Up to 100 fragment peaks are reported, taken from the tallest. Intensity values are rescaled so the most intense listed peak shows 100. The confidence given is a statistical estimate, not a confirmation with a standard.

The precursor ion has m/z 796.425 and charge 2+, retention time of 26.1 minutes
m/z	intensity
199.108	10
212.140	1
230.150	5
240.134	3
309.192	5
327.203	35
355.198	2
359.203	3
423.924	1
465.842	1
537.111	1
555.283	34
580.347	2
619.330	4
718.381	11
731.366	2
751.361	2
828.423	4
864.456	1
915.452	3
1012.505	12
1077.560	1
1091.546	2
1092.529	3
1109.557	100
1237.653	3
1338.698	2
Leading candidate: GVPTKPPSPTAAEPSR, probability 0.99
PTMs: none; Molecular formula: C69H114N20O23; Theoretical neutral mass: 1590.8366 Da; Explained intensity: 94%; Backbone bonds with an ion: 9 of 15; Protein: DUF155 domain-containing protein (CTHT_0016290, G0S280); Neutral mass: 1590.835 Da; Stretches of unproven order: G1-V2, T10-E13, P14-R16
Peak labels: 199.108 is int PT, 212.140 is int TK-H2O, 230.150 is int TK, 327.203 is a4+, 355.198 is b4+, 359.203 is y3+, 555.283 is y11++, 580.347 is b6+, 619.330 is y12++, 718.381 is y14++, 731.366 is y7+, 828.423 is y8+, 915.452 is y9+, 1012.505 is y10+, 1091.546 is y11-H2O+, 1092.529 is y11-NH3+, 1109.557 is y11+, 1237.653 is y12+, 1338.698 is y13+

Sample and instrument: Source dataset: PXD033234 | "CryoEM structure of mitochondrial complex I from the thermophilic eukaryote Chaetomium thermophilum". This sample is of Thermochaetoides thermophila origin. The sample: material: purified mitochondrial complex I. The protease used was trypsin. Mass spectrometer Orbitrap Fusion Lumos, fragmentation HCD.